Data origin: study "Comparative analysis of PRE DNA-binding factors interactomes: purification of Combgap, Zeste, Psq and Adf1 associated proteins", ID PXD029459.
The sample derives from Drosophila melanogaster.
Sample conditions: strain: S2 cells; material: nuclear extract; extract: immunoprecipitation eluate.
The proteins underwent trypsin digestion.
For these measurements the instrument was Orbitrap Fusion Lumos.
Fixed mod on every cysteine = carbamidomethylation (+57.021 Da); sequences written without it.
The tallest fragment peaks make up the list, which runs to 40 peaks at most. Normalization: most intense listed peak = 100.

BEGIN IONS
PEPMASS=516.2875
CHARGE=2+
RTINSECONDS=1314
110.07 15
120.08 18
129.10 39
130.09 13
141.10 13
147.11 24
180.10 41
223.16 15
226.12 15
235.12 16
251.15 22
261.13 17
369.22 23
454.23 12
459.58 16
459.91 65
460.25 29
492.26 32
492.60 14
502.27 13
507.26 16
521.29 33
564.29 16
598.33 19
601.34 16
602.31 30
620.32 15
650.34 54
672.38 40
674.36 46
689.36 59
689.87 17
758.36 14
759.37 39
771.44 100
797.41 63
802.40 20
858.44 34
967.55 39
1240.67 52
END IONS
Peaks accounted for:
m/z 502.27: y(4)
m/z 601.34: y(5) +V
m/z 672.38: y(6) +A
m/z 771.44: y(7) +V
m/z 261.13: b(2) +LM(+15.99)
Possible sequences: {"LM(+15.99)VAVQQAR": "98%"}
Chemical formula: C43H78N14O13S | Calculated mass: 1030.5594 Da | Precursor mass error: +1.1 ppm | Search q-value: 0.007 | Source protein: Small ribosomal subunit protein mS40 (mRpS18B, Q9VIN9) | Precursor neutral mass: 1030.560 Da | Residues the ladder does not order: L1-M2, Q6-R9